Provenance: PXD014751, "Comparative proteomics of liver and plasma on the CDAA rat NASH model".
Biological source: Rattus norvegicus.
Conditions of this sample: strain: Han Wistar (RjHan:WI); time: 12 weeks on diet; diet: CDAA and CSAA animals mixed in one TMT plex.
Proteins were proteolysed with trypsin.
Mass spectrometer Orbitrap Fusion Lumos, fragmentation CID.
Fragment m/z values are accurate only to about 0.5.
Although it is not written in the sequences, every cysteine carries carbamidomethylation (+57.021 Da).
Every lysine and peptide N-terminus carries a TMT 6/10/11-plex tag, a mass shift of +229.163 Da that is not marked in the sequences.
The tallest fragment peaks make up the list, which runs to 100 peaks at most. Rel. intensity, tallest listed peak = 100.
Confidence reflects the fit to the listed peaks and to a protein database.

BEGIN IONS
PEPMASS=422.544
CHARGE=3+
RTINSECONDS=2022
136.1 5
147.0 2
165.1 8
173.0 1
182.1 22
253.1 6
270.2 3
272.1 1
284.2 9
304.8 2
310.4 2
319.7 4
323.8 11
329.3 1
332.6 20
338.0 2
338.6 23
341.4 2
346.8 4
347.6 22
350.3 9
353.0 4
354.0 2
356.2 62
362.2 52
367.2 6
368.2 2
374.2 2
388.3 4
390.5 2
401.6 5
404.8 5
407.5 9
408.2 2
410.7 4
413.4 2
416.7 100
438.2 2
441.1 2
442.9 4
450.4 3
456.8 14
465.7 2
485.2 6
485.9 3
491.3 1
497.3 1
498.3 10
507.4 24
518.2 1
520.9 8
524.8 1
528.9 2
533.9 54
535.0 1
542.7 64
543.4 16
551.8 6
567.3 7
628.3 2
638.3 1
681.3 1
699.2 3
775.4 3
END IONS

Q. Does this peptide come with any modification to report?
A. Nope.

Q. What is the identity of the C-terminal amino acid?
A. Tyrosine, written Y.

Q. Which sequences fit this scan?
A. HAEAHHTAY, 99%

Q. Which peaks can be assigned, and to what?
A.
immonium Y: 136.1
y_1: 182.1
y_2: 253.1
b_3^2: 284.2
b_4^2: 319.7
b_7^3: 338.6
y_6^2: 350.3
b_8^3: 362.2
b_1: 367.2
b_1 M+1: 368.2
b_5^2: 388.3
p-H2O^3: 416.7
y_8^2: 450.4
b_6^2: 456.8
b_7-H2O^2: 498.3
b_7^2: 507.4
b_8-H2O^2: 533.9
b_8^2: 542.7
b_3: 567.3
y_5: 628.3
y_6: 699.2
b_5: 775.4

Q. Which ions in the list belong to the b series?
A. b1, b3, b4, b5, b6, b7 and b8.